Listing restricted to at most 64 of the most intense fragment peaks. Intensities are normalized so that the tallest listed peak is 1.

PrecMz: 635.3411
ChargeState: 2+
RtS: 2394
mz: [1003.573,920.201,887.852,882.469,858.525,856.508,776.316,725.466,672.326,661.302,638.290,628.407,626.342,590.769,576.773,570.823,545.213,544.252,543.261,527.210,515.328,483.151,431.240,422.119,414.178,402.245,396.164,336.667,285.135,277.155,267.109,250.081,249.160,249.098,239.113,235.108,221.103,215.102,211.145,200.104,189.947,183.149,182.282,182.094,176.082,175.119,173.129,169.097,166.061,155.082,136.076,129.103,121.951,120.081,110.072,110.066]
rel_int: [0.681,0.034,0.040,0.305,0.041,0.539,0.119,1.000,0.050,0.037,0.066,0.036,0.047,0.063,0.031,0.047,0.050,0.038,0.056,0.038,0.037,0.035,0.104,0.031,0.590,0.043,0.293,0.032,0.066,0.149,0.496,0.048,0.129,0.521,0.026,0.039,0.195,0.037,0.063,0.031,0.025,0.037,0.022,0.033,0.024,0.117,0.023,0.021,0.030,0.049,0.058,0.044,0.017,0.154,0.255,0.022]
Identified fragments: 175.119 (y1 +R), 402.245 (y3 +VQ), 515.328 (y4 +L), 628.407 (y5 +L), 725.466 (y6 +P), 856.508 (y7 +M), 1003.573 (y8 +F), 570.823 (y9^2 +H), 267.109 (b2 +EH), 414.178 (b3 +F), 545.213 (b4 +M), 249.098 (b2-18), 396.164 (b3-18), 527.210 (b4-18), 239.113 (a2), 626.342 (parent-18^2), 183.149 (internal PL-28), 211.145 (internal PL), 285.135 (internal HF), 110.072 (imm(H)), 120.081 (imm(F))
Proposed peptide: EHFMPLLVQR
Assignment confidence: secure, 99%
Modifications: none; Monoisotopic mass: 1268.6700 Da; Bonds covered: 8 of 9; From protein: AP-1 complex subunit mu-2 (AP1M2, Q9Y6Q5); Taxon: Homo sapiens; Order taken from the database: V8-Q9

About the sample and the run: Sample organism: Homo sapiens. Fragmented by HCD.